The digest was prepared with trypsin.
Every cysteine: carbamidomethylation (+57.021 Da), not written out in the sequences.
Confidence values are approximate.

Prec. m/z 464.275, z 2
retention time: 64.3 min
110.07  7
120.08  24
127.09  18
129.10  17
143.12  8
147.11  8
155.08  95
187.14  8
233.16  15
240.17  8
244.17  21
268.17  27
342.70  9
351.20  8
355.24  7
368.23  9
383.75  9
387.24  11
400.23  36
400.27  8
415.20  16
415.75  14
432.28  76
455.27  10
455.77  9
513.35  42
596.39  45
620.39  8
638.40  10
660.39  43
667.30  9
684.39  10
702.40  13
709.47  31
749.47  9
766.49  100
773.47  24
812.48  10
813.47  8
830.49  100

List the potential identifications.
PGLM[Oxidation]IRPK 0.99

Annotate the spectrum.
- 147.11: y1
- 244.17: y2
- 400.27: y3
- 513.35: y4
- 660.39: y5
- 773.47: y6
- 387.24: y6^2+
- 830.49: y7
- 415.75: y7^2+
- 155.08: b2
- 268.17: b3
- 415.20: b4
- 684.39: b6
- 342.70: b6^2+
- 129.10: y1-H2O
- 596.39: y5-CH4SO
- 709.47: y6-CH4SO
- 355.24: y6-CH4SO^2+
- 766.49: y7-CH4SO
- 813.47: y7-NH3
- 383.75: y7-CH4SO^2+
- 351.20: b4-CH4SO
- 620.39: b6-CH4SO
- 127.09: a2
- 240.17: a3
- 432.28: precursor-CH4SO^2+
- 455.27: precursor-H2O^2+
- 455.77: precursor-NH3^2+

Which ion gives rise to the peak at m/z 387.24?
The ion y6^2+ accounts for m/z 387.24: the last 6 residues (LMIRPK), charge 2+.

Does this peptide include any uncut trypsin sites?
No, none.